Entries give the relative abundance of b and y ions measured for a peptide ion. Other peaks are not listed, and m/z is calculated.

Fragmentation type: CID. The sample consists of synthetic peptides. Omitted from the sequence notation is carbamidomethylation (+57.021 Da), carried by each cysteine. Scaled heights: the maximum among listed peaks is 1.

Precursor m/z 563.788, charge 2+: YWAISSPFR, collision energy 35
mz 175.119 intensity 0.012 y1
mz 297.156 intensity 0.002 y5^2
mz 322.187 intensity 0.193 y2
mz 350.150 intensity 0.438 b2
mz 389.216 intensity 0.008 y7^2
mz 419.240 intensity 0.101 y3
mz 421.187 intensity 0.271 b3
mz 482.256 intensity 0.033 y8^2
mz 506.272 intensity 0.279 y4
mz 534.271 intensity 0.220 b4
mz 593.304 intensity 0.558 y5
mz 621.303 intensity 0.060 b5
mz 706.388 intensity 0.307 y6
mz 708.335 intensity 0.068 b6
mz 777.425 intensity 1.000 y7
mz 805.388 intensity 0.003 b7
mz 952.456 intensity 0.012 b8
mz 963.505 intensity 0.019 y8

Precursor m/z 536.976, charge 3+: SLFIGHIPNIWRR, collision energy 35
mz 166.114 intensity 0.001 y2^2
mz 175.119 intensity 0.006 y1
mz 201.123 intensity 0.053 b2
mz 259.153 intensity 0.003 y3^2
mz 315.695 intensity 0.002 y4^2
mz 328.182 intensity 0.003 b6^2
mz 331.220 intensity 0.003 y2
mz 348.192 intensity 0.096 b3
mz 384.724 intensity 0.003 b7^2
mz 421.243 intensity 0.096 y6^2
mz 433.250 intensity 0.016 b8^2
mz 461.276 intensity 0.019 b4
mz 477.785 intensity 0.032 y7^2
mz 490.272 intensity 0.012 b9^2
mz 518.297 intensity 0.056 b5
mz 546.315 intensity 0.087 y8^2
mz 546.814 intensity 0.087 b10^2
mz 574.825 intensity 0.586 y9^2
mz 630.383 intensity 0.001 y4
mz 631.367 intensity 0.423 y10^2
mz 639.853 intensity 0.005 b11^2
mz 655.356 intensity 0.007 b6
mz 704.902 intensity 1.000 y11^2
mz 717.904 intensity 0.013 b12^2
mz 744.426 intensity 0.001 y5
mz 761.444 intensity 0.010 y12^2
mz 768.440 intensity 0.010 b7
mz 841.479 intensity 0.005 y6
mz 865.493 intensity 0.001 b8
mz 979.536 intensity 0.002 b9
mz 1092.620 intensity 0.001 b10

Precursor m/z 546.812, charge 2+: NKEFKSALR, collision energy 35
mz 175.119 intensity 0.177 y1
mz 243.145 intensity 0.195 b2
mz 260.132 intensity 0.085 b4^2
mz 288.203 intensity 0.137 y2
mz 324.179 intensity 0.111 b5^2
mz 359.240 intensity 0.069 y3
mz 361.221 intensity 0.047 y6^2
mz 372.188 intensity 0.193 b3
mz 403.214 intensity 0.106 b7^2
mz 446.272 intensity 0.353 y4
mz 489.790 intensity 0.441 y8^2
mz 519.256 intensity 1.000 b4
mz 574.367 intensity 0.298 y5
mz 647.351 intensity 0.134 b5
mz 721.436 intensity 0.630 y6
mz 734.383 intensity 0.035 b6
mz 805.420 intensity 0.041 b7
mz 850.478 intensity 0.678 y7
mz 918.504 intensity 0.216 b8
mz 978.573 intensity 0.033 y8

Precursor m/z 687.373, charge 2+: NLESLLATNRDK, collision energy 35
mz 228.134 intensity 0.130 b2
mz 262.140 intensity 0.037 y2
mz 357.177 intensity 0.204 b3
mz 409.230 intensity 0.083 y7^2
mz 418.241 intensity 0.067 y3
mz 444.209 intensity 0.079 b4
mz 465.772 intensity 0.043 y8^2
mz 509.288 intensity 0.132 y9^2
mz 532.284 intensity 0.228 y4
mz 557.293 intensity 0.193 b5
mz 573.809 intensity 0.442 y10^2
mz 614.320 intensity 0.044 b11^2
mz 630.351 intensity 0.051 y11^2
mz 633.331 intensity 0.522 y5
mz 670.377 intensity 0.380 b6
mz 704.369 intensity 1.000 y6
mz 741.414 intensity 0.056 b7
mz 817.453 intensity 0.742 y7
mz 842.462 intensity 0.037 b8
mz 930.537 intensity 0.252 y8
mz 956.505 intensity 0.011 b9
mz 1017.569 intensity 0.561 y9
mz 1112.606 intensity 0.103 b10
mz 1146.611 intensity 0.230 y10
mz 1227.633 intensity 0.239 b11

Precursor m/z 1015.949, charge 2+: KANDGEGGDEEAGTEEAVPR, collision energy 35
mz 314.182 intensity 0.014 b3
mz 371.240 intensity 0.042 y3
mz 429.209 intensity 0.411 b4
mz 442.277 intensity 0.142 y4
mz 486.231 intensity 0.012 b5
mz 487.197 intensity 0.011 b10^2
mz 571.320 intensity 0.146 y5
mz 587.236 intensity 0.017 b12^2
mz 594.281 intensity 0.003 y11^2
mz 615.273 intensity 0.124 b6
mz 666.271 intensity 0.004 b14^2
mz 672.295 intensity 0.024 b7
mz 680.305 intensity 0.002 y13^2
mz 700.362 intensity 0.086 y6
mz 708.815 intensity 0.001 y14^2
mz 729.316 intensity 0.031 b8
mz 730.792 intensity 0.008 b15^2
mz 773.337 intensity 0.007 y15^2
mz 795.314 intensity 0.011 b16^2
mz 801.410 intensity 0.075 y7
mz 844.343 intensity 0.414 b9
mz 858.432 intensity 0.356 y8
mz 859.361 intensity 0.103 y17^2
mz 880.366 intensity 0.003 b18^2
mz 916.382 intensity 0.063 y18^2
mz 929.469 intensity 0.437 y9
mz 951.901 intensity 0.083 y19^2
mz 973.386 intensity 0.085 b10
mz 1058.511 intensity 0.252 y10
mz 1102.428 intensity 0.132 b11
mz 1173.465 intensity 0.105 b12
mz 1187.554 intensity 0.626 y11
mz 1230.487 intensity 0.032 b13
mz 1302.581 intensity 0.100 y12
mz 1331.535 intensity 0.036 b14
mz 1359.602 intensity 0.148 y13
mz 1416.624 intensity 0.539 y14
mz 1460.577 intensity 0.079 b15
mz 1545.666 intensity 0.070 y15
mz 1589.620 intensity 0.083 b16
mz 1602.688 intensity 1.000 y16
mz 1660.657 intensity 0.040 b17
mz 1717.715 intensity 0.066 y17
mz 1759.725 intensity 0.196 b18
mz 1831.758 intensity 0.028 y18
mz 1856.778 intensity 0.012 b19
mz 1902.795 intensity 0.042 y19

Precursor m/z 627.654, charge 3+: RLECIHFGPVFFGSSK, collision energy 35
mz 200.121 intensity 0.003 b3^2
mz 234.145 intensity 0.009 y2
mz 263.137 intensity 0.004 y5^2
mz 270.192 intensity 0.032 b2
mz 321.177 intensity 0.019 y3
mz 378.198 intensity 0.051 y4
mz 386.205 intensity 0.008 y7^2
mz 399.235 intensity 0.084 b3
mz 405.208 intensity 1.000 b6^2
mz 434.732 intensity 0.098 y8^2
mz 463.243 intensity 0.024 y9^2
mz 478.742 intensity 0.269 b7^2
mz 507.253 intensity 0.623 b8^2
mz 525.267 intensity 0.094 y5
mz 536.777 intensity 0.108 y10^2
mz 555.779 intensity 0.037 b9^2
mz 559.266 intensity 0.141 b4
mz 605.306 intensity 0.321 y11^2
mz 605.313 intensity 0.321 b10^2
mz 672.335 intensity 0.769 y6
mz 672.350 intensity 0.769 b5
mz 678.848 intensity 0.192 b11^2
mz 741.864 intensity 0.045 y13^2
mz 752.382 intensity 0.122 b12^2
mz 771.404 intensity 0.094 y7
mz 780.893 intensity 0.096 b13^2
mz 806.385 intensity 0.014 y14^2
mz 809.409 intensity 0.418 b6
mz 824.409 intensity 0.081 b14^2
mz 868.456 intensity 0.509 y8
mz 925.478 intensity 0.802 y9
mz 956.477 intensity 0.071 b7
mz 1013.499 intensity 0.051 b8
mz 1072.546 intensity 0.518 y10
mz 1209.605 intensity 0.020 y11
mz 1209.620 intensity 0.020 b10
mz 1322.689 intensity 0.001 y12
mz 1560.778 intensity 0.002 b13

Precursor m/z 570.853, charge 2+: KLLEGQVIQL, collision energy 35
mz 242.186 intensity 0.347 b2
mz 260.160 intensity 0.278 y2
mz 271.171 intensity 0.001 b5^2
mz 335.200 intensity 0.002 b6^2
mz 355.270 intensity 0.090 b3
mz 373.245 intensity 0.134 y3
mz 384.734 intensity 0.047 b7^2
mz 441.276 intensity 0.254 b8^2
mz 472.313 intensity 0.060 y4
mz 484.313 intensity 0.157 b4
mz 505.306 intensity 0.978 b9^2
mz 541.334 intensity 0.055 b5
mz 600.372 intensity 0.010 y5
mz 657.393 intensity 0.073 y6
mz 669.393 intensity 0.141 b6
mz 768.461 intensity 0.495 b7
mz 786.436 intensity 0.074 y7
mz 881.545 intensity 1.000 b8
mz 899.520 intensity 0.025 y8
mz 1009.604 intensity 0.109 b9
mz 1012.604 intensity 0.002 y9

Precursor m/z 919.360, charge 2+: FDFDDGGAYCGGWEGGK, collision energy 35
mz 261.156 intensity 0.021 y3
mz 390.198 intensity 0.097 y4
mz 410.171 intensity 0.037 b3
mz 507.211 intensity 0.020 y9^2
mz 525.198 intensity 0.098 b4
mz 542.729 intensity 0.031 y10^2
mz 571.240 intensity 0.026 y11^2
mz 576.278 intensity 0.087 y5
mz 633.299 intensity 1.000 y6
mz 640.225 intensity 0.163 b5
mz 657.264 intensity 0.027 y13^2
mz 690.321 intensity 0.410 y7
mz 697.246 intensity 0.037 b6
mz 714.778 intensity 0.036 y14^2
mz 754.268 intensity 0.100 b7
mz 788.312 intensity 0.414 y15^2
mz 825.305 intensity 0.229 b8
mz 850.351 intensity 0.723 y8
mz 988.368 intensity 0.214 b9
mz 1013.415 intensity 0.715 y9
mz 1084.452 intensity 0.247 y10
mz 1141.473 intensity 0.199 y11
mz 1148.399 intensity 0.139 b10
mz 1198.495 intensity 0.463 y12
mz 1205.420 intensity 0.396 b11
mz 1262.442 intensity 0.047 b12
mz 1313.521 intensity 0.203 y13
mz 1428.548 intensity 0.108 y14
mz 1448.521 intensity 0.123 b13
mz 1575.617 intensity 0.028 y15
mz 1577.564 intensity 0.131 b14
mz 1634.585 intensity 0.023 b15
mz 1690.644 intensity 0.045 y16
mz 1691.607 intensity 0.070 b16

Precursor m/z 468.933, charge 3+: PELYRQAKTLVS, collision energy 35
mz 205.118 intensity 0.060 y2
mz 227.103 intensity 0.249 b2
mz 274.176 intensity 0.009 y5^2
mz 318.202 intensity 0.010 y3
mz 330.179 intensity 0.102 b5^2
mz 340.187 intensity 0.068 b3
mz 394.208 intensity 0.037 b6^2
mz 429.727 intensity 0.101 b7^2
mz 493.775 intensity 0.189 b8^2
mz 503.250 intensity 0.030 b4
mz 533.306 intensity 0.241 y9^2
mz 544.298 intensity 0.267 b9^2
mz 547.345 intensity 0.026 y5
mz 589.848 intensity 1.000 y10^2
mz 600.840 intensity 0.508 b10^2
mz 618.382 intensity 0.020 y6
mz 650.375 intensity 0.388 b11^2
mz 654.370 intensity 0.536 y11^2
mz 659.351 intensity 0.063 b5
mz 746.441 intensity 0.023 y7
mz 787.410 intensity 0.015 b6
mz 858.447 intensity 0.090 b7
mz 902.542 intensity 0.001 y8
mz 986.542 intensity 0.015 b8
mz 1087.589 intensity 0.003 b9

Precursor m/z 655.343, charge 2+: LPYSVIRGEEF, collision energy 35
mz 211.144 intensity 0.042 b2
mz 295.129 intensity 0.046 y2
mz 374.207 intensity 0.065 b3
mz 415.250 intensity 0.033 b7^2
mz 424.171 intensity 0.016 y3
mz 425.227 intensity 0.034 y7^2
mz 461.239 intensity 0.050 b4
mz 481.193 intensity 0.045 y4
mz 508.282 intensity 0.107 b9^2
mz 550.275 intensity 0.155 y9^2
mz 560.308 intensity 0.099 b5
mz 572.803 intensity 0.804 b10^2
mz 598.801 intensity 1.000 y10^2
mz 637.294 intensity 0.864 y5
mz 673.392 intensity 0.053 b6
mz 750.378 intensity 0.401 y6
mz 829.493 intensity 0.158 b7
mz 849.446 intensity 0.215 y7
mz 886.515 intensity 0.025 b8
mz 936.479 intensity 0.319 y8
mz 1015.557 intensity 0.211 b9
mz 1099.542 intensity 0.300 y9
mz 1144.600 intensity 0.105 b10
mz 1196.595 intensity 0.040 y10

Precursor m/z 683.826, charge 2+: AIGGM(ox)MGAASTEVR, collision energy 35
mz 242.150 intensity 0.014 b3
mz 274.187 intensity 0.137 y2
mz 299.171 intensity 0.011 b4
mz 367.196 intensity 0.004 y7^2
mz 403.230 intensity 0.098 y3
mz 446.207 intensity 0.072 b5
mz 461.227 intensity 0.021 y9^2
mz 504.278 intensity 0.210 y4
mz 534.744 intensity 0.094 y10^2
mz 563.255 intensity 0.087 y11^2
mz 577.247 intensity 0.161 b6
mz 591.310 intensity 0.884 y5
mz 591.766 intensity 0.884 y12^2
mz 634.269 intensity 0.088 b7
mz 648.308 intensity 0.091 y13^2
mz 662.347 intensity 0.611 y6
mz 705.306 intensity 0.114 b8
mz 733.384 intensity 0.278 y7
mz 776.343 intensity 0.172 b9
mz 790.405 intensity 1.000 y8
mz 863.375 intensity 0.054 b10
mz 921.446 intensity 0.562 y9
mz 964.423 intensity 0.027 b11
mz 1068.481 intensity 0.083 y10
mz 1093.465 intensity 0.064 b12
mz 1125.503 intensity 0.047 y11
mz 1182.524 intensity 0.333 y12
mz 1192.534 intensity 0.067 b13

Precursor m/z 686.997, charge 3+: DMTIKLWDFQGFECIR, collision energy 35
mz 247.075 intensity 0.045 b2
mz 288.203 intensity 0.030 y2
mz 289.142 intensity 0.014 y4^2
mz 295.154 intensity 0.003 b5^2
mz 348.122 intensity 0.049 b3
mz 362.676 intensity 0.043 y5^2
mz 391.187 intensity 0.091 y6^2
mz 448.234 intensity 0.181 y3
mz 455.216 intensity 0.134 y7^2
mz 461.206 intensity 0.053 b4
mz 502.250 intensity 0.010 b8^2
mz 528.750 intensity 0.139 y8^2
mz 575.784 intensity 0.132 b9^2
mz 577.276 intensity 0.397 y4
mz 586.264 intensity 0.131 y9^2
mz 589.301 intensity 0.052 b5
mz 639.813 intensity 0.310 b10^2
mz 668.324 intensity 0.603 b11^2
mz 679.303 intensity 0.049 y10^2
mz 702.385 intensity 0.075 b6
mz 724.345 intensity 0.231 y5
mz 735.845 intensity 0.073 y11^2
mz 741.858 intensity 0.180 b12^2
mz 781.366 intensity 1.000 y6
mz 799.893 intensity 0.123 y12^2
mz 806.379 intensity 0.139 b13^2
mz 856.435 intensity 0.164 y13^2
mz 886.395 intensity 0.075 b14^2
mz 888.465 intensity 0.163 b7
mz 906.959 intensity 0.597 y14^2
mz 909.425 intensity 0.289 y7
mz 942.937 intensity 0.177 b15^2
mz 972.479 intensity 0.004 y15^2
mz 1003.492 intensity 0.154 b8
mz 1056.493 intensity 0.015 y8
mz 1150.560 intensity 0.142 b9
mz 1171.520 intensity 0.018 y9
mz 1278.619 intensity 0.034 b10
mz 1335.640 intensity 0.023 b11
mz 1357.599 intensity 0.001 y10
mz 1611.751 intensity 0.001 b13

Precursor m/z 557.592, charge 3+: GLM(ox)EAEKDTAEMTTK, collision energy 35
mz 171.113 intensity 0.079 b2
mz 175.108 intensity 0.078 y3^2
mz 248.160 intensity 0.087 y2
mz 305.149 intensity 0.048 y5^2
mz 318.148 intensity 0.094 b3
mz 340.668 intensity 0.070 y6^2
mz 349.208 intensity 0.138 y3
mz 388.186 intensity 0.264 b7^2
mz 391.192 intensity 0.113 y7^2
mz 445.700 intensity 0.179 b8^2
mz 447.191 intensity 0.065 b4
mz 480.249 intensity 0.347 y4
mz 496.224 intensity 0.973 b9^2
mz 518.228 intensity 0.333 b5
mz 531.742 intensity 0.528 b10^2
mz 577.274 intensity 0.300 y10^2
mz 596.264 intensity 0.245 b11^2
mz 609.291 intensity 0.824 y5
mz 612.792 intensity 0.287 y11^2
mz 647.271 intensity 0.159 b6
mz 677.314 intensity 0.627 y12^2
mz 680.328 intensity 0.660 y6
mz 712.308 intensity 0.138 b13^2
mz 750.831 intensity 1.000 y13^2
mz 762.831 intensity 0.057 b14^2
mz 775.365 intensity 0.391 b7
mz 781.376 intensity 0.203 y7
mz 807.373 intensity 0.042 y14^2
mz 890.392 intensity 0.079 b8
mz 896.403 intensity 0.193 y8
mz 991.440 intensity 0.043 b9
mz 1024.498 intensity 0.010 y9
mz 1062.477 intensity 0.021 b10
mz 1153.541 intensity 0.012 y10
mz 1191.520 intensity 0.003 b11
mz 1224.578 intensity 0.002 y11